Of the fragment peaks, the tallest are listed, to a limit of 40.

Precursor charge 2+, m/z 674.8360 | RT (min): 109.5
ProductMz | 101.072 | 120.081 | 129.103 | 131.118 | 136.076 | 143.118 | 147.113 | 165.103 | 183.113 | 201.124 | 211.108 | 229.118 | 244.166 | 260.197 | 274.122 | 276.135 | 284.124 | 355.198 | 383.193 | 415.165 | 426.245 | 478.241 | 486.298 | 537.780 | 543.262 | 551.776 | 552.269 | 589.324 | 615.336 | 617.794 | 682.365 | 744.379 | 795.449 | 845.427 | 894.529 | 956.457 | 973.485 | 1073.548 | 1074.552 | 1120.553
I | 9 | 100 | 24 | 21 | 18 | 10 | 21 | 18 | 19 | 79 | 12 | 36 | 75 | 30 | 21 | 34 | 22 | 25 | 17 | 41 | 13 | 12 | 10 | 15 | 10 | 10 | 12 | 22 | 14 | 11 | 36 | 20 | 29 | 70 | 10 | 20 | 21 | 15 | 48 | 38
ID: EVFQTEELEPK - 0.99
Mass error: +1.2 ppm; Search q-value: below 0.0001; Protein match: Isoform 6 of Titin (TTN, Q8WZ42-6); Position in protein: 4122-4132; Neutral mass: 1347.657 Da; Order not fixed by the main ion series: E1-V2, L8-E9
Peak annotations:
147.113	y1
244.166	y2
486.298	y4
615.336	y5
744.379	y6
845.427	y7
973.485	y8
1120.553	y9
229.118	b2
129.103	y1-H2O
355.198	y3-H2O
956.457	y8-NH3
478.241	y8-H2O^2+
551.776	y9-H2O^2+
552.269	y9-NH3^2+
211.108	b2-H2O
201.124	a2
276.135	int(FQ)
101.072	immonium Q
120.081	immonium F

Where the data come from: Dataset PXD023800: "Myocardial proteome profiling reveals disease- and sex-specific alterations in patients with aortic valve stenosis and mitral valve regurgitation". Sample source (organism): Homo sapiens. Left ventricular myocardial biopsies from patients with aortic valve stenosis, mitral valve regurgitation and healthy donor hearts were profiled by label-free proteomics to find disease- and sex-specific protein changes. Individual samples were measured on an Orbitrap Fusion, and a pooled reference peptide mix from all groups was measured on a Q Exactive HF-X. The sample: run type: pooled QC; method: Q Exactive HF-X, label-free data-dependent acquisition, unfractionated. The peptides come from proteins digested with trypsin. The peptide ions were fragmented by HCD.